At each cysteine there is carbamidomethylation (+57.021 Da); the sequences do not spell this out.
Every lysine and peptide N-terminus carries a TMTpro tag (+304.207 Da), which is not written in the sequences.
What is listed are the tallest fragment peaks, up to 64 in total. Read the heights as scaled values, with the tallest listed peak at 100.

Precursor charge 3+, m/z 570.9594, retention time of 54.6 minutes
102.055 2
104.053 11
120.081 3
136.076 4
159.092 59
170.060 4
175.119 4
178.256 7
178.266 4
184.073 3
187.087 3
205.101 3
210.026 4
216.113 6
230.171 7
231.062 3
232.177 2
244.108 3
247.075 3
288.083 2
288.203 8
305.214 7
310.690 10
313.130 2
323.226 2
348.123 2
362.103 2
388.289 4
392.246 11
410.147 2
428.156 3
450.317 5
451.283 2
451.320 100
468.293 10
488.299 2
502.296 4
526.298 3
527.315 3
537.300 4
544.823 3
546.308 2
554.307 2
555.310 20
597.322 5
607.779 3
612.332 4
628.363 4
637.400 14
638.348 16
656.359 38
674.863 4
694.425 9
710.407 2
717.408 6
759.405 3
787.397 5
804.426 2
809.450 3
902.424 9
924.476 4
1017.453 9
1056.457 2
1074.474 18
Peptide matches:
- SYTMDDGWK (secure, 99%)
Modifications: only the fixed ones | Elemental formula: C64[13C]14H117N13[15N]4O23S | Precursor error: -1.0 ppm | Explained intensity: 76% | Cleavages seen: 8 of 8 | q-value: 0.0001 | From protein: LIM domain only 7 (Lmo7, A0AAQ4VMW3) | Residues: 925-933 | Taxon: Mus musculus | Stretches of unproven order: none
Ions assigned: y1 = 451.320, immonium W = 159.092, b3 = 656.359, b2 = 555.310, b7 = 1074.474, b3-18 = 638.348, y2 = 637.400, immonium M = 104.053, b1 = 392.246, y2-17^2 = 310.690, y3 = 694.425, b5 = 902.424, b6 = 1017.453, intact tag = 305.214, int(GW-28) = 216.113, b4 = 787.397, immonium Y = 136.076, b2-18 = 537.300, a3 = 628.363, y5 = 924.476, int(MD) = 247.075, y4 = 809.450, a4 = 759.405, a2 = 527.315, int(GW) = 244.108, int(DD) = 231.062, int(MDD) = 362.103, b7-18 = 1056.457, int(DDG) = 288.083, int(TMD) = 348.123

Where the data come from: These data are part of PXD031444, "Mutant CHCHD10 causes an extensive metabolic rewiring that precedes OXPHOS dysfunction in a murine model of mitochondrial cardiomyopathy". Organism: Mus musculus. The proteins underwent trypsin digestion. These are HCD spectra acquired on Orbitrap Fusion Lumos.